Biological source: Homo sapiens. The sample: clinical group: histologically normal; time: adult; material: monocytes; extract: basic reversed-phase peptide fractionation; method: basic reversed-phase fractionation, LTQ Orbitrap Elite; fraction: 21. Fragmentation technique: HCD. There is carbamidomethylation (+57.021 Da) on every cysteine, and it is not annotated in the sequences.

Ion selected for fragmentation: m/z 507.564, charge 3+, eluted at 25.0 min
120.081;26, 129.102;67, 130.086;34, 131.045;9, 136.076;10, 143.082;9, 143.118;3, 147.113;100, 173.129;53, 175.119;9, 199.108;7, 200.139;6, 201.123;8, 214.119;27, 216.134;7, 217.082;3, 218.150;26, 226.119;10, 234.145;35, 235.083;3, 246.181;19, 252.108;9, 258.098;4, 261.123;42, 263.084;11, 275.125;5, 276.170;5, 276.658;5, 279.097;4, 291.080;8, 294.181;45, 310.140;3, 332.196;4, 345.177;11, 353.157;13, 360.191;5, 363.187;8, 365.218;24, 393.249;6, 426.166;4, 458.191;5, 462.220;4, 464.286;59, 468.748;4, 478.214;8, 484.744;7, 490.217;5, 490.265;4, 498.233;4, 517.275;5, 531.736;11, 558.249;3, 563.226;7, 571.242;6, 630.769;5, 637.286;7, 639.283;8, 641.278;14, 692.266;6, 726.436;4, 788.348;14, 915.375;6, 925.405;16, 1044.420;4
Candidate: [Carbamyl]-SLTNHHFYDESK
Confidence in the match: confident
PTMs: carbamylation on the N-terminus; Formula: C66H93N19O23; Monoisotopic mass: 1519.6692 Da; Intensity explained: 47%; Cleavages seen: 11 of 11; Species: Homo sapiens; Measured neutral mass: 1519.670 Da; Residues whose order the peaks leave open: none
Fragment matches: 120.081 (F immonium) | 129.102 (y1-H2O+) | 130.086 (y1-NH3+) | 131.045 (b1+) | 136.076 (Y immonium) | 147.113 (y1+) | 216.134 (a2+) | 226.119 (b2-H2O+) | 234.145 (y2+) | 345.177 (b3+) | 353.157 (internal TNH) | 363.187 (y3+) | 426.166 (internal FYD) | 478.214 (y4+) | 490.217 (internal TNHH) | 531.736 (y8++) | 563.226 (internal HFYD) | 571.242 (b9-NH3++) | 630.769 (y10-NH3++) | 639.283 (y10++) | 641.278 (y5+) | 788.348 (y6+) | 925.405 (y7+)